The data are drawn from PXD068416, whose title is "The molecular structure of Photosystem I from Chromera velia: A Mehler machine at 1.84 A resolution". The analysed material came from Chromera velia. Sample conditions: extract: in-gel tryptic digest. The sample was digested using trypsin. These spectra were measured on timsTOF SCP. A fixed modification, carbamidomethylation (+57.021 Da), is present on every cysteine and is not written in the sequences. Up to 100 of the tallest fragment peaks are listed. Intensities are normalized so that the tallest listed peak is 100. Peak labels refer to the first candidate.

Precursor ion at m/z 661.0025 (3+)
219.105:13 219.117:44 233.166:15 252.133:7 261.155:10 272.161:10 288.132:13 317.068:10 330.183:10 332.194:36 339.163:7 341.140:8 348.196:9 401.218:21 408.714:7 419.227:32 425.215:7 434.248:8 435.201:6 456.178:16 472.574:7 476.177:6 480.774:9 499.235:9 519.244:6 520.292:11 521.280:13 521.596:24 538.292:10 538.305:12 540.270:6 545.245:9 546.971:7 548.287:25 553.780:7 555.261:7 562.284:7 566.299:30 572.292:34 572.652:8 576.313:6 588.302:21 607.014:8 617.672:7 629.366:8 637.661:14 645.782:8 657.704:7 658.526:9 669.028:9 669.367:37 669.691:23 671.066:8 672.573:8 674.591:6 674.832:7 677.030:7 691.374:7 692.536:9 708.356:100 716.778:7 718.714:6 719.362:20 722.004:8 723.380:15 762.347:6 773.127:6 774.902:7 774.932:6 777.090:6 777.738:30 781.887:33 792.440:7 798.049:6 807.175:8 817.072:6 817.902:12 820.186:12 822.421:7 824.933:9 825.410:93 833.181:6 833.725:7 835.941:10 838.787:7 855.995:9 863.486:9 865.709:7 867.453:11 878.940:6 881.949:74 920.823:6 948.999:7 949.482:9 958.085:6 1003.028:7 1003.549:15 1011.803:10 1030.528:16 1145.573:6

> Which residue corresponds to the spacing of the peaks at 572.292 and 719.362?
A residue mass of 147.068, that of phenylalanine (F), matches the observed gap of 147.070.

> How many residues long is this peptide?
17 residues long.

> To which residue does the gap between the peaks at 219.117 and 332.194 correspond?
The match is leucine or isoleucine (L/I): gap 113.077, residue mass 113.084.

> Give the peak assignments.
572.292 -> y4, 719.362 -> y5 +F, 480.774 -> y7^2 +KL, 538.292 -> y8^2 +D, 708.356 -> y12^2, 781.887 -> y13^2 +F, 825.410 -> y14^2 +S, 881.949 -> y15^2 +I, 588.302 -> y15^3, 219.117 -> b2 +AF, 332.194 -> b3 +I, 419.227 -> b4 +S, 566.299 -> b5 +F, 555.261 -> y4-NH3, 401.218 -> b4-H2O, 548.287 -> b5-H2O, 538.305 -> a5

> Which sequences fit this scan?
AFISFPGDADKLFPNWR (confident, 99%)